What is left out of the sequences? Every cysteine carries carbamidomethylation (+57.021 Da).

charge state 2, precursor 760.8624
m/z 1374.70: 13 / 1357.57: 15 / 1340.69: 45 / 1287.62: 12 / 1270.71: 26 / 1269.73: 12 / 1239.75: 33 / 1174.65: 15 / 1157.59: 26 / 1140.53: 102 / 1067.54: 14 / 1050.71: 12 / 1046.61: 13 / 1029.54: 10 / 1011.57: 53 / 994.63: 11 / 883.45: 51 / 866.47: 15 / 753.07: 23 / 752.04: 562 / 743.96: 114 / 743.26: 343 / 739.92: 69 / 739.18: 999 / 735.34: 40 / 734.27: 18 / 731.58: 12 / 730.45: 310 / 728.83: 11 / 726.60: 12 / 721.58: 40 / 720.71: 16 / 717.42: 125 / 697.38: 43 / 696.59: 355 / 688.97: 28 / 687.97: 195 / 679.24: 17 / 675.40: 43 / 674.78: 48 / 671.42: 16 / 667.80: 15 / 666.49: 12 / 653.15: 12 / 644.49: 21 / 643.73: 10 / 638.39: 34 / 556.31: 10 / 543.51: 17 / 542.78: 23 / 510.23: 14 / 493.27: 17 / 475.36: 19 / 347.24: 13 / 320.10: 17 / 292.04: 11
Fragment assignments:
347.24	y3
475.36	y4
1011.57	y8
1140.53	y9
1239.75	y10
1340.69	y11
1287.62	b10
644.49	b10 2+
687.97	b11 2+
735.34	b6-NH3
1157.59	b9-NH3
1270.71	b10-NH3
752.04	prec-H2O 2+
Candidate: (carb)-HTVEQNMYQLSK
Certainty: 0.90
Modified residues: carbamylation on the N-terminus; Calculated monoisotopic mass: 1519.7089 Da; Precursor error: +0.9 ppm; Cleavages seen: 8 of 11; From protein: ATP-dependent 6-phosphofructokinase (pfkA, O34529)

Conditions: Taxonomy: Bacillus subtilis subsp. subtilis str. 168. The sample: strain: 168 trp+; material: cells; extract: Lys-C digest; method: LTQ Orbitrap Elite, CID. The peptide ions were fragmented by CID. Low-resolution MS/MS; allow 0.5 m/z on fragment masses.